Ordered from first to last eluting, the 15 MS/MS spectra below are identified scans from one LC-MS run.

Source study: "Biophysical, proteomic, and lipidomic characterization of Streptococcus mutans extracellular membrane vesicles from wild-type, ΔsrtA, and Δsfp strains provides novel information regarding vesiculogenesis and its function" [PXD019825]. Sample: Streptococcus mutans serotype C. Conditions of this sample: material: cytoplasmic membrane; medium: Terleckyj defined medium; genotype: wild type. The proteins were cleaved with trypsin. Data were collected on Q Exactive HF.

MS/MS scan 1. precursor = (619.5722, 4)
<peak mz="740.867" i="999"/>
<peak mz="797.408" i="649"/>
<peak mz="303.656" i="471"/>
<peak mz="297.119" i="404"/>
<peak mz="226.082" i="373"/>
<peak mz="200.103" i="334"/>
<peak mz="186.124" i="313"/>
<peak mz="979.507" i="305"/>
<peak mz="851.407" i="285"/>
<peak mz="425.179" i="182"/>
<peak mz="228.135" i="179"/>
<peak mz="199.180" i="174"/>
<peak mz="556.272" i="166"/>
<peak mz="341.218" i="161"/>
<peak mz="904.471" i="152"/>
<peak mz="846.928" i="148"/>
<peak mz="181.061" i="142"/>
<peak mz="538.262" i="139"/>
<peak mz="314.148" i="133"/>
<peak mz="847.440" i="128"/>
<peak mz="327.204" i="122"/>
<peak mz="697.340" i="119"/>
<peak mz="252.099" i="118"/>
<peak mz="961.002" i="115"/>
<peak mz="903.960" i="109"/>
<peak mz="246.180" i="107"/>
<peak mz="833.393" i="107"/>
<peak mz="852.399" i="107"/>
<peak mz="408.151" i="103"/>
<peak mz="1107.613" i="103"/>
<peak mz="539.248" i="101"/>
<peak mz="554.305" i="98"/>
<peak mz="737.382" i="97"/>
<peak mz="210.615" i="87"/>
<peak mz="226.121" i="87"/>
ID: ENAQLLNVISGNDKKDSTSSQVK [strong]
Protein match: Glutamyl-tRNA(Gln) amidotransferase subunit A (gatA, Q8DSG5) | Location: 220-242
Labelled peaks:
AQ internal 200.103
b2-18 226.082
LN internal 228.135
y2 246.180
b3-18 297.119
NAQ internal 314.148
LNV internal 327.204
LLN internal 341.218
b4-18 425.179
b5-18 538.262
b5-17 539.248
y10(2+) 554.305
b5 556.272
y13(2+) 697.340
y14(2+) 740.867
y15(2+) 797.408
y8-18 833.393
y16(2+) 846.928
y8 851.407
y17(2+) 903.960
y9 979.507
y10 1107.613

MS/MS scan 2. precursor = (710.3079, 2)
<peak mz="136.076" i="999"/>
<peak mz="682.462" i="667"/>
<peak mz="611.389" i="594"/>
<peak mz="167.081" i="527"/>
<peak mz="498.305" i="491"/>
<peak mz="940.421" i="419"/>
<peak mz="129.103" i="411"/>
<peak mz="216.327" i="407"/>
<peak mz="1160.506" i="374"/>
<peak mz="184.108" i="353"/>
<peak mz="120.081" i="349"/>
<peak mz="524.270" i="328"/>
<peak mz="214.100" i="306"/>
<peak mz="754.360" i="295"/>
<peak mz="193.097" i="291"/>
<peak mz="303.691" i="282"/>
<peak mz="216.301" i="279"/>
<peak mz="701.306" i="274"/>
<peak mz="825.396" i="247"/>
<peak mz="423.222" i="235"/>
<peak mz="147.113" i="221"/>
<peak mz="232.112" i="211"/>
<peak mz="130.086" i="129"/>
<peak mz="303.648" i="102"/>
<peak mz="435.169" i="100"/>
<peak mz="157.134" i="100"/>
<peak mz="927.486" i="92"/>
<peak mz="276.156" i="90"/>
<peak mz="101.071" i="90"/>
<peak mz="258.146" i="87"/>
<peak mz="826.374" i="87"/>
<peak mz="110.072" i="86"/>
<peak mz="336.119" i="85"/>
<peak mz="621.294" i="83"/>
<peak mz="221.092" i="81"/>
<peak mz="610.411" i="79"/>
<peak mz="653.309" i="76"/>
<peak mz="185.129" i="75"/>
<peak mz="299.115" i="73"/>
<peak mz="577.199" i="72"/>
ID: QMGYDATETFEK [very strong]
Protein match: HPr kinase/phosphorylase (hprK, Q9ZA56) | Location: 286-297
Labelled peaks:
a1 101.071
immonium F 120.081
y1-18 129.103
y1-17 130.086
immonium Y 136.076
y1 147.113
GY-28 internal 193.097
GY internal 221.092
a2 232.112
y2-18 258.146
y2 276.156
b3-18 299.115
GYD internal 336.119
y3 423.222
y4 524.270
b5-18 577.199
y5 653.309
prec-18(2+) 701.306
y6 754.360
y7 825.396
y8 940.421
y10 1160.506

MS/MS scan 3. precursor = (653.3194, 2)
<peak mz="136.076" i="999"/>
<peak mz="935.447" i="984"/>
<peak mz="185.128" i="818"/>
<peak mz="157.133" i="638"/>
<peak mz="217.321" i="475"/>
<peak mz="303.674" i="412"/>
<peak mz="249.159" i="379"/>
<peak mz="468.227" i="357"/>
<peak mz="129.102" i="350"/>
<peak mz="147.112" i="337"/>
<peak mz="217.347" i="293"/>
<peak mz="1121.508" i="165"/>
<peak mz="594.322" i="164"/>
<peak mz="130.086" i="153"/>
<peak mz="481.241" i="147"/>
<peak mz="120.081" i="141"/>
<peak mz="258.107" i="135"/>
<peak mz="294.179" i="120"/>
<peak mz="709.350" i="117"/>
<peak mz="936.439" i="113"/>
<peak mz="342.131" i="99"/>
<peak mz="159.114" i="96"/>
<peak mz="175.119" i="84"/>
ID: LAADPEDIGNYK [very strong]
Protein match: ATP-dependent helicase/deoxyribonuclease subunit B (rexB, Q8DT75) | Location: 663-674
Labelled peaks:
y1-18 129.102
y1-17 130.086
immonium Y 136.076
y1 147.112
a2 157.133
b2 185.128
AAD internal 258.107
DPE internal 342.131
y8(2+) 468.227
y4 481.241
y5 594.322
y6 709.350
y8 935.447
y10 1121.508

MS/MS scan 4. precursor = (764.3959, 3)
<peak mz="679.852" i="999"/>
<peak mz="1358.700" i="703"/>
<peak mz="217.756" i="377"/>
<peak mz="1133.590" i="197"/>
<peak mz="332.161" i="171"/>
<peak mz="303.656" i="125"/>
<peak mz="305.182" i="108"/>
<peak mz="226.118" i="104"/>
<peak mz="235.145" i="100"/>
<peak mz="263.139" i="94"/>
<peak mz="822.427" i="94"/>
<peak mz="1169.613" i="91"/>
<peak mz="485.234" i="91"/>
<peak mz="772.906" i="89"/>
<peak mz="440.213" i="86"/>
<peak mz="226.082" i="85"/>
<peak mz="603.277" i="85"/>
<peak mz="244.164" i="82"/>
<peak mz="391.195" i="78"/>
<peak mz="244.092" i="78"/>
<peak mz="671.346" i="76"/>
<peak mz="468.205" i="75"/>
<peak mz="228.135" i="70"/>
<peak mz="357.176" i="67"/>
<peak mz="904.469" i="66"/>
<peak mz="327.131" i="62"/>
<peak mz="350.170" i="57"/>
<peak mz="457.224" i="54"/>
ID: GAENLYVSVPQGTTVRDAQTGK [strong]
Protein match: GTPase Obg (obg, Q8DUU2) | Location: 83-104
Labelled peaks:
EN-18 internal 226.082
PQ internal 226.118
NL internal 228.135
YV-28 internal 235.145
EN internal 244.092
YV internal 263.139
y3 305.182
YVS-18 internal 332.161
YVS internal 350.170
ENL internal 357.176
NLY internal 391.195
b5-17 468.205
b5 485.234
y13-17(2+) 671.346
y13(2+) 679.852
y15(2+) 772.906
y16(2+) 822.427
y11 1133.590
y13 1358.700

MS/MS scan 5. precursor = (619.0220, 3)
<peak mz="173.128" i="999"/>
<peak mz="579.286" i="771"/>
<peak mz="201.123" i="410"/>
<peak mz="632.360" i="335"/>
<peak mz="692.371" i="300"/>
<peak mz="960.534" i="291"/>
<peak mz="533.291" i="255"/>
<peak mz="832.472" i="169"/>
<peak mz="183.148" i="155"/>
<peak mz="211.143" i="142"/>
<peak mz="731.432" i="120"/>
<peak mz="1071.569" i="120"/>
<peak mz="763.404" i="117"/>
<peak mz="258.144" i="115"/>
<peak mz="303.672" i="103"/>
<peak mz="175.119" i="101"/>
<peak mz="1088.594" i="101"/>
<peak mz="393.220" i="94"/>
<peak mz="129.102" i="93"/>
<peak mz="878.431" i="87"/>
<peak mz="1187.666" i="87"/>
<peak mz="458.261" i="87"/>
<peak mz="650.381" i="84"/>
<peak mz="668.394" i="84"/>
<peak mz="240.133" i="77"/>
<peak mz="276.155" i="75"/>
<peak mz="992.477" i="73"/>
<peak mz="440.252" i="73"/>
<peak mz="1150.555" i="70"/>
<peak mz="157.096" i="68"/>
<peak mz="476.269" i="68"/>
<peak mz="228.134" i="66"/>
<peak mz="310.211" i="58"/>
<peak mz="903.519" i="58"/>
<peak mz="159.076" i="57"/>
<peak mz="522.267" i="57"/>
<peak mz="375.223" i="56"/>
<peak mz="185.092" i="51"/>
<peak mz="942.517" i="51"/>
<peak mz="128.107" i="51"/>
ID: TVVGTPIVQGATVVGTVEK [very strong]
Protein match: Large ribosomal subunit protein bL21 (rplU, Q8DUQ6) | Location: 48-66
Labelled peaks:
y1-18 129.102
VG internal 157.096
GT internal 159.076
a2 173.128
PI-28 internal 183.148
b2 201.123
PI internal 211.143
VQ internal 228.134
y2-18 258.144
y2 276.155
PIV internal 310.211
y3 375.223
b5-18 440.252
b5 458.261
y4 476.269
y5 533.291
y6 632.360
b7-18 650.381
b7 668.394
y7 731.432
y8 832.472
y9 903.519
y10-18 942.517
y10 960.534
y11-17 1071.569
y11 1088.594
y12 1187.666
Likely also present: SITTAC(+57.02)ASANDAIGEAFR/3 at m/z 618.96, with y1 175.119, y4 522.267, y5 579.286, y6 692.371, y7 763.404, y8 878.431, y9 992.477

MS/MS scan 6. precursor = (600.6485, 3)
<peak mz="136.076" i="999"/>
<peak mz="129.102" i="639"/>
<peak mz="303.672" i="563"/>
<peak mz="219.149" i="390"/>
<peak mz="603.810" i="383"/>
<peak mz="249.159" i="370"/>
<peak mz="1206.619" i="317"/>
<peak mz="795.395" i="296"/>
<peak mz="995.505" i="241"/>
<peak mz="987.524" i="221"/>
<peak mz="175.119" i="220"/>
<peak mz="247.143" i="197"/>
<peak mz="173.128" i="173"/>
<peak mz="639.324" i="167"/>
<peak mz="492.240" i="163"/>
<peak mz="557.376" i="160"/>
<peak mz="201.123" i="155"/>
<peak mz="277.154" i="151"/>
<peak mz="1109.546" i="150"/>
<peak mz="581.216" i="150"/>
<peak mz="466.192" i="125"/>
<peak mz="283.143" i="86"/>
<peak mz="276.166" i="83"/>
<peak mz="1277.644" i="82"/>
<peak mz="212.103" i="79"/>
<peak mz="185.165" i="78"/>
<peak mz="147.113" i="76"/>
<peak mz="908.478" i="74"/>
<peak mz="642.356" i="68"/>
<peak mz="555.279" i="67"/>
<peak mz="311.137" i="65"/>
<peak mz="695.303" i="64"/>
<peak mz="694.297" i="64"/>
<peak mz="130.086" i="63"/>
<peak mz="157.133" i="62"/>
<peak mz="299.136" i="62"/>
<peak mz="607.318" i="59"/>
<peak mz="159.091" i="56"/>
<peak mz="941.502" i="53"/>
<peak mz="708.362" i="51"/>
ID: VFYIAPNSLSFEKER [very strong]
Protein match: ATP-dependent helicase/deoxyribonuclease subunit B (rexB, Q8DT75) | Location: 30-44
Labelled peaks:
immonium Y 136.076
SL-28 internal 173.128
y1 175.119
SL internal 201.123
PN internal 212.103
a2 219.149
b2 247.143
YI-28 internal 249.159
YI internal 277.154
FY-28 internal 283.143
PNS internal 299.136
FY internal 311.137
SFEK internal 492.240
y9(2+) 555.279
y10(2+) 603.810
y11(2+) 639.324
y5 708.362
y6 795.395
y7 908.478
b9-18 987.524
y8 995.505
y9 1109.546
y10 1206.619
y11 1277.644

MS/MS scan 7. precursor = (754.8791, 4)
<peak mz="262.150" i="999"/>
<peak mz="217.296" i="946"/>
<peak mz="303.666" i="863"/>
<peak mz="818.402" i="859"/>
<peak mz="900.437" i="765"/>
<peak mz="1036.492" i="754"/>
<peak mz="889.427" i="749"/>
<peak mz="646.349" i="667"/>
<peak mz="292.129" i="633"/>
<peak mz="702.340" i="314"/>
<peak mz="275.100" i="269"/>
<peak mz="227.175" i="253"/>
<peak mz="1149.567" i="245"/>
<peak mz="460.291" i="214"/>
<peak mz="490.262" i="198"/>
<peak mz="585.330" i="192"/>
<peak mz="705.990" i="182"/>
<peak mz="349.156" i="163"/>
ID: YQPNHTQVTIYKEAGHLFAGDGIVDSR [strong]
Protein match: Dienelactone hydrolase family protein (IGS65_000375, A0AAX1K3P4) | Location: 280-306
Labelled peaks:
y2 262.150
b2-17 275.100
b2 292.129
y6 646.349
y8 818.402
y9 889.427
y10 1036.492
y11 1149.567

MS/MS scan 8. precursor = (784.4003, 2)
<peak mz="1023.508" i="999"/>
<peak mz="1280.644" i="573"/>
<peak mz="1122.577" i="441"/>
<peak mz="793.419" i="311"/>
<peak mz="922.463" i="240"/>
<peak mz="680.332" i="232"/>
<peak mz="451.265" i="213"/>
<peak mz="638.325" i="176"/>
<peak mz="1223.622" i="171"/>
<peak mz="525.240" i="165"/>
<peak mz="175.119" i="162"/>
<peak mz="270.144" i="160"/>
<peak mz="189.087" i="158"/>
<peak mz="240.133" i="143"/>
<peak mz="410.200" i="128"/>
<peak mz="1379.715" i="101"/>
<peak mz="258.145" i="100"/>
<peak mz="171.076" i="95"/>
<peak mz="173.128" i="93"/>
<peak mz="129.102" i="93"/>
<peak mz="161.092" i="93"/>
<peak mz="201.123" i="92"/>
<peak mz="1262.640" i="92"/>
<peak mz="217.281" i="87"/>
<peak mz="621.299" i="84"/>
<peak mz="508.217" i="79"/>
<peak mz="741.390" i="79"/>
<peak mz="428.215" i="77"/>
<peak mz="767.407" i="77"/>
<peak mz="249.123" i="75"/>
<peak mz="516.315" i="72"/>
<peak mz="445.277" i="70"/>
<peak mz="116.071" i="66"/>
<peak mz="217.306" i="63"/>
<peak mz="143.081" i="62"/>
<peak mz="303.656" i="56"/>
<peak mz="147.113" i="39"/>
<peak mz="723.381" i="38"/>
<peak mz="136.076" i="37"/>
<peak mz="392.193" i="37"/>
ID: STVGTVTEINDYLR [very strong]
Protein match: UvrABC system protein A (uvrA, P72481) | Location: 97-110
Labelled peaks:
immonium Y 136.076
a2 161.092
b2-18 171.076
TV-28 internal 173.128
y1 175.119
b2 189.087
TV internal 201.123
TVG-18 internal 240.133
TVG internal 258.145
b3-18 270.144
b5-18 428.215
y3 451.265
y5 680.332
y6 793.419
y7 922.463
y8 1023.508
y9 1122.577
y10 1223.622
y11-18 1262.640
y11 1280.644
y12 1379.715

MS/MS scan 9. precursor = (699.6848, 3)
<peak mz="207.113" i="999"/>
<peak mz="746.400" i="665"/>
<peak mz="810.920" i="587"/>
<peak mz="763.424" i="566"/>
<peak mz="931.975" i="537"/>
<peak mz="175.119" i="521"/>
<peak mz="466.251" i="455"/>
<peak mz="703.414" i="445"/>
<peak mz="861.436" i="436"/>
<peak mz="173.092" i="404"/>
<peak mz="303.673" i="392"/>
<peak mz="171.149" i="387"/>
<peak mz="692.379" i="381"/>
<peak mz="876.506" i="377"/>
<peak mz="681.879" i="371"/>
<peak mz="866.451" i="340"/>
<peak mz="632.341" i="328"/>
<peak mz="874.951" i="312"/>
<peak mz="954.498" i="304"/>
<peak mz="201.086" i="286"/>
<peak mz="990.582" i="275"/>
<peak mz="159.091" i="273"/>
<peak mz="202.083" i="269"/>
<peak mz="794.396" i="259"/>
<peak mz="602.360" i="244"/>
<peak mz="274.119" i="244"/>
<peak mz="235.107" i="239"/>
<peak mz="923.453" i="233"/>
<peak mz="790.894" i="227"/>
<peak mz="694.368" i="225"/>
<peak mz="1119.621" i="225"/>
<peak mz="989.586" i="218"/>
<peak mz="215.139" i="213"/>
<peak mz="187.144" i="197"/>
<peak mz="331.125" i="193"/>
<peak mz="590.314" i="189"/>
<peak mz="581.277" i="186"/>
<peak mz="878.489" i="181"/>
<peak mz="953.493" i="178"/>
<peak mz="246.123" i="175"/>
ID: SFNQEEVIELAQAYSGRR [strong]
Protein match: Cystathionine beta-lyase (IGS65_001295, A0AAX1K315) | Location: 178-195
Labelled peaks:
y1 175.119
a2 207.113
b2 235.107
y11(2+) 632.341
y12(2+) 681.879
y13(2+) 746.400
y14(2+) 810.920
y15(2+) 874.951
y16-17(2+) 923.453
y16(2+) 931.975

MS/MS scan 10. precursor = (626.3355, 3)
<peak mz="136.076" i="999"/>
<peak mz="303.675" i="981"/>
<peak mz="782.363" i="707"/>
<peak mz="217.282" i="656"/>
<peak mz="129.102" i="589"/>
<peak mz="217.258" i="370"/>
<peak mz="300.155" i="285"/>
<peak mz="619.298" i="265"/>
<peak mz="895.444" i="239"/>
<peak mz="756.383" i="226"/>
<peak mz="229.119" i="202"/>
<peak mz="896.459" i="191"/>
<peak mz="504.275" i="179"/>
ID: LDEVIDALILYDQTQK [strong]
Protein match: Peptide chain release factor 1 (prfA, Q8DU64) | Location: 338-353
Labelled peaks:
y1-18 129.102
immonium Y 136.076
b2 229.119
IDA internal 300.155
y4 504.275
y5 619.298
b7 756.383
y6 782.363
y7 895.444

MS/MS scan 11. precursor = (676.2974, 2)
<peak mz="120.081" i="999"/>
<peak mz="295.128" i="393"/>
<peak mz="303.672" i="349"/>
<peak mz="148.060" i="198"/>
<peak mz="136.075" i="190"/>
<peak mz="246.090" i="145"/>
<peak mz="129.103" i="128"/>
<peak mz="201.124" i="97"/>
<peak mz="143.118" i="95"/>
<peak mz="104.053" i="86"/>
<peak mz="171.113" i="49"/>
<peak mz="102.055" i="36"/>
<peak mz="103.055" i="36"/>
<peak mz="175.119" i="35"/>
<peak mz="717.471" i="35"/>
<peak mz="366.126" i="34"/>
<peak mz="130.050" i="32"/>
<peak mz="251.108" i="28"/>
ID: MNISDYYGLFE [strong]
Protein match: ABC transporter ATP-binding protein (IGS65_001430, A0AAX1K469) | Location: 242-252
Labelled peaks:
immonium E 102.055
immonium M 104.053
immonium F 120.081
y1-18 130.050
immonium Y 136.075
GL-28 internal 143.118
y1 148.060
GL internal 171.113
IS internal 201.124
b2 246.090
y2 295.128

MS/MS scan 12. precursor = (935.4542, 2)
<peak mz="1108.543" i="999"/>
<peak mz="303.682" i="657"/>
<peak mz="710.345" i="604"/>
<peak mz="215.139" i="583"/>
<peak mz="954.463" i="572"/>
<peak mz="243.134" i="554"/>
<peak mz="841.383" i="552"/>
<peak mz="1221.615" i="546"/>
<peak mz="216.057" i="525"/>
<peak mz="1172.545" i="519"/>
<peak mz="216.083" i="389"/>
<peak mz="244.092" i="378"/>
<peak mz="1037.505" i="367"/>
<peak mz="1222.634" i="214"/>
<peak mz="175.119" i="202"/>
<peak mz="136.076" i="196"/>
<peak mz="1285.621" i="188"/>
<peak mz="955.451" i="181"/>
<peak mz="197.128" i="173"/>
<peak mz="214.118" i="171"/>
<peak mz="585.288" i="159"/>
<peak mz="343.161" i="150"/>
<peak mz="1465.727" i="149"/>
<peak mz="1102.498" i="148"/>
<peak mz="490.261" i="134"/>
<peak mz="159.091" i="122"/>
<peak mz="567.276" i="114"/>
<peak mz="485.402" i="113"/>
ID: ELVNEIAM(+15.99)LMGYEVSR [very strong]
Protein match: Uracil phosphoribosyltransferase (upp, Q8DST6) | Location: 31-46
Labelled peaks:
immonium Y 136.076
y1 175.119
VN internal 214.118
a2 215.139
b2 243.134
NE internal 244.092
VNE internal 343.161
y4 490.261
b5-18 567.276
b5 585.288
y6 710.345
y7 841.383
y8 954.463
y9-64 1037.505
y10-64 1108.543
y10 1172.545
y11 1285.621

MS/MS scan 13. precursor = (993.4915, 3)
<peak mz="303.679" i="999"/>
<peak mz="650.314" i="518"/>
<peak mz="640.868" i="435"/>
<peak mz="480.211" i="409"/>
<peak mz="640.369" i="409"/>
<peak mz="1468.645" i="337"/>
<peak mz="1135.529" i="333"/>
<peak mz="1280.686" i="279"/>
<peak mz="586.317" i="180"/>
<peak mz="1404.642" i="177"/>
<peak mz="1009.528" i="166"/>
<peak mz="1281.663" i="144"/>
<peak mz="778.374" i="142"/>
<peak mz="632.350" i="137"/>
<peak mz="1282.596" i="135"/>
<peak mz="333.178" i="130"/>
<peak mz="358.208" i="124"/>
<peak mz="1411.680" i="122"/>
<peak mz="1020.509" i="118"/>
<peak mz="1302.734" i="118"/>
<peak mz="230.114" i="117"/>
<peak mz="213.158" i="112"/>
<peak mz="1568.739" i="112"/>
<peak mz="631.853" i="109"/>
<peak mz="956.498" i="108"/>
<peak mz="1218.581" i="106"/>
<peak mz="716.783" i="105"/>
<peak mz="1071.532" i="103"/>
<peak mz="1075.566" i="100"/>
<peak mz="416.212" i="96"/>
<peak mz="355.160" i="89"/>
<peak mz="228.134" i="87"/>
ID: AASIYKFDLLTGMVGEFDELQGIM(+15.99)GEK [strong]
Protein match: Glycine--tRNA ligase beta subunit (glyS, Q8CWY5) | Location: 388-414
Labelled peaks:
b3 230.114
y3 333.178
y4-64 416.212
y4 480.211
y6-64 586.317
b12-18(2+) 631.853
b12-18(2+) iso1 632.350
y6 650.314
y7 778.374
y9-64 956.498
b9 1009.528
y9 1020.509
y10-64 1071.532
y10 1135.529
b12 1280.686
y11 1282.596
y13 1468.645

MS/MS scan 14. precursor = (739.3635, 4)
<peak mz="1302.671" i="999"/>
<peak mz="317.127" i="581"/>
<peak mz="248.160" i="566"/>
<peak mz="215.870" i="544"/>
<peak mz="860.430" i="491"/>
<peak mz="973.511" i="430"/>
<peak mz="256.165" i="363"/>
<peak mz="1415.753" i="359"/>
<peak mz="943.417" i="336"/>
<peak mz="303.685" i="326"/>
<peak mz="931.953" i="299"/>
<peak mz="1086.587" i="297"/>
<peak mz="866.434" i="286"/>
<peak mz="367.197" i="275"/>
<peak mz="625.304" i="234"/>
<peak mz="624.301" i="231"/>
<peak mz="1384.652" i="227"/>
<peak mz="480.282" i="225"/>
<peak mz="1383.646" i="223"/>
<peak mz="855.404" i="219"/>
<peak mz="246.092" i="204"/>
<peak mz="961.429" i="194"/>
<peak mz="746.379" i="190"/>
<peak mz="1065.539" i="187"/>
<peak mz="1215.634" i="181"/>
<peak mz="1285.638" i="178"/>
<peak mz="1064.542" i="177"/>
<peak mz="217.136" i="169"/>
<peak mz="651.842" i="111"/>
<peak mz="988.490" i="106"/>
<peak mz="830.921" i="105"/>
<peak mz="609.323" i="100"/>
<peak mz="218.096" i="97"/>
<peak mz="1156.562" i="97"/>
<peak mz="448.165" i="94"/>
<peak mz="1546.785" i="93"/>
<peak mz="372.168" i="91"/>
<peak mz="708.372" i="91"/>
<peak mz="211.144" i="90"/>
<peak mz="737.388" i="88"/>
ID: IAAMSTTESSIMANMISELINHELGYK [very strong]
Protein match: Osmoprotectant ABC transporter substrate-binding protein (IGS65_007395, A0AAX1K1X3) | Location: 40-66
Labelled peaks:
NM-28 internal 218.096
NM internal 246.092
b3 256.165
MAN internal 317.127
y3 367.197
MANM internal 448.165
y4 480.282
y5 609.323
y11(2+) 651.842
y12(2+) 708.372
y6 746.379
y14(2+) 830.921
y7 860.430
y15(2+) 866.434
y16(2+) 931.953
b10-18 961.429
y8 973.511
y17(2+) 988.490
y9 1086.587
y10 1215.634
y11-17 1285.638
y11 1302.671
y12 1415.753
y13 1546.785

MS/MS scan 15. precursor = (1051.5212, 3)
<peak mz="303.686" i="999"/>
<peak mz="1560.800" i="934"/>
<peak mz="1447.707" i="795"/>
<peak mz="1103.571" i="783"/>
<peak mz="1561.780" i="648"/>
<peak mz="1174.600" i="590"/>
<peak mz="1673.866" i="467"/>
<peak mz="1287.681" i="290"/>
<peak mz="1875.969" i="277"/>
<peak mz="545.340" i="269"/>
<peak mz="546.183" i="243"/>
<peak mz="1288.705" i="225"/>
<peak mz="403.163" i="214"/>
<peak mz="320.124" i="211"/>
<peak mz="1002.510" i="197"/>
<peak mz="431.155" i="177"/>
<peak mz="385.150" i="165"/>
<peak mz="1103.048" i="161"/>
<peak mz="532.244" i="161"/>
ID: EDGFDITVASEIMAILC(+57.02)LATNVEDLKER [strong]
Protein match: Formate--tetrahydrofolate ligase (fhs, Q59925) | Location: 191-218
Labelled peaks:
DGF internal 320.124
b4-18 431.155
y4 545.340
b5-18 546.183
y8 1002.510
y19(2+) 1103.048
y9 1103.571
y10 1174.600
y11 1287.681
y12 1447.707
y13 1560.800
y14 1673.866
y16 1875.969